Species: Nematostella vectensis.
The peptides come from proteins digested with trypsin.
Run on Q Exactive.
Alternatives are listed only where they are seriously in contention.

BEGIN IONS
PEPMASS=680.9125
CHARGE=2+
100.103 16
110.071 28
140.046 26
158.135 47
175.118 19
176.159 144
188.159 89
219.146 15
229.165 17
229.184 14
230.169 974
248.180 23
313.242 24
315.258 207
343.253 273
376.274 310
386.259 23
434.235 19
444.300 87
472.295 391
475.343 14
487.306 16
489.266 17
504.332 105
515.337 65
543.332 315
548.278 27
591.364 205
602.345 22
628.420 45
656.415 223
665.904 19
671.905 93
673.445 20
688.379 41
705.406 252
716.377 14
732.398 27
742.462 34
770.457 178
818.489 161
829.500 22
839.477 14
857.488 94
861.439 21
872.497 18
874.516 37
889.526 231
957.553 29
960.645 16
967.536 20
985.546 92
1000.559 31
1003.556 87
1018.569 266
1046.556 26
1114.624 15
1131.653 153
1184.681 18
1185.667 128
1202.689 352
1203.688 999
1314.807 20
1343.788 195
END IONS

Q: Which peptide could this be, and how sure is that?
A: [TMT6plex]-LEALNSQK[TMT6plex] [almost certain]

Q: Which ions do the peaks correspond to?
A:
cleaved tag: 230.17
a1: 315.26
b1: 343.25
y1: 376.27
a2: 444.30
b2: 472.30
y2-NH3: 487.31
y2: 504.33
a3: 515.34
b3: 543.33
y3: 591.36
a4: 628.42
b4: 656.42
precursor-H2O^2+: 671.91
y4-NH3: 688.38
y4: 705.41
a5: 742.46
b5: 770.46
y5: 818.49
b6-H2O: 839.48
b6: 857.49
y6-NH3: 872.50
y6: 889.53
a7: 957.55
b7-H2O: 967.54
b7: 985.55
y7-H2O: 1000.56
y7: 1018.57

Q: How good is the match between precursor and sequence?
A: We calculate m/z 680.9137, so the error is -1.7 ppm.

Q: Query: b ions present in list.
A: b1, b2, b3, b4, b5, b6 and b7.